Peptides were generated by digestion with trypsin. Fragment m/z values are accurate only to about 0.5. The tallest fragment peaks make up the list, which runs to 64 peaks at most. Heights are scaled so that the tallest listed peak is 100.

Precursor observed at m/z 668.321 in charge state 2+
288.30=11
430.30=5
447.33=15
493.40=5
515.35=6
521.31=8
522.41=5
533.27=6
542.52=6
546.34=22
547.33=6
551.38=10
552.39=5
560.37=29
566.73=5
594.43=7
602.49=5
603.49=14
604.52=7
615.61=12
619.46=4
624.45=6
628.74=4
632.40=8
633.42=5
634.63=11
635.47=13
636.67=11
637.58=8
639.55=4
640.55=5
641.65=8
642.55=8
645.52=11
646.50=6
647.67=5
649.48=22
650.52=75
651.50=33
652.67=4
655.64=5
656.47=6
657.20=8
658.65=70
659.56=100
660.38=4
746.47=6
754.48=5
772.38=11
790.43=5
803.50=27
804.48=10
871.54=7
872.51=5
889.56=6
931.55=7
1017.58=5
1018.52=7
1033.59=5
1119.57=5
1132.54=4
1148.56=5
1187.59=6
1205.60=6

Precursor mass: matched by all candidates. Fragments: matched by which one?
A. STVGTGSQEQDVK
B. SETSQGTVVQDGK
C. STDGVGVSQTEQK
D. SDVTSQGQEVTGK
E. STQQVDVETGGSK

B, sequence SETSQGTVVQDGK. Matched b and y ions stand at 3 for A, 15 for B, 2 for C, 4 for D and 2 for E.

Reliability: 0.99
Peak assignments: 430.30 [y4-NH3] | 447.33 [y4] | 515.35 [b5-H2O] | 533.27 [b5] | 546.34 [y5] | 547.33 [y5 13C] | 551.38 [y11-H2O++] | 560.37 [y11++] | 645.52 [y6] | 659.56 [prec-H2O++] | 746.47 [y7] | 772.38 [b8-H2O] | 790.43 [b8] | 803.50 [y8] | 804.48 [y8 13C] | 871.54 [b9-H2O] | 889.56 [b9] | 931.55 [y9] | 1017.58 [b10] | 1018.52 [y10] | 1119.57 [y11] | 1132.54 [b11]